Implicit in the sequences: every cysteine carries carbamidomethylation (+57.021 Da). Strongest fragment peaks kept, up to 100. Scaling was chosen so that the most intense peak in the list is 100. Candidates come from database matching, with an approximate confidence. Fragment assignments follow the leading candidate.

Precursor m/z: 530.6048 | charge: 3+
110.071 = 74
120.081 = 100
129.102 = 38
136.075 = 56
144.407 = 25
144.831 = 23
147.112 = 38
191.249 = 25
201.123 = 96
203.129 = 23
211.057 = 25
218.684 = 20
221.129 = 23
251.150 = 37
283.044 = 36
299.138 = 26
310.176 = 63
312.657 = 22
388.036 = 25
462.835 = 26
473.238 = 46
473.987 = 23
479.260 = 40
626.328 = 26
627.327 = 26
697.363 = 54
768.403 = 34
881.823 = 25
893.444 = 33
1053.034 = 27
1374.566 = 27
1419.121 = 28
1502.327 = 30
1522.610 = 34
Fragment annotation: 120.081 F immonium, 201.123 a2+, 110.071 H immonium, 310.176 y2+, 136.075 Y immonium, 697.363 b6+, 473.238 y3+, 479.260 b4+, 129.102 y1-H2O+, 147.112 y1+, 251.150 internal-LH, 768.403 b7+, 893.444 y7+, 626.328 b5+
Rank 1: DLLHFAATTFYYK
Chance of being right: 99%
Could also be: none
Modified residues: none
Theoretical neutral mass: 1588.7926 Da
Bond coverage: 7 of 12
Protein's organism: Sparus aurata
Measured neutral mass: 1588.793 Da
Order not shown by the fragments: D1-H4, T8-F10

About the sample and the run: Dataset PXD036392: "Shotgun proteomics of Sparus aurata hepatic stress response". The sample comes from Sparus aurata. Recorded for this sample: material: liver; trial: overcrowding; time: 54 days. Peptides were generated by digestion with trypsin. Acquisition was done on Q Exactive.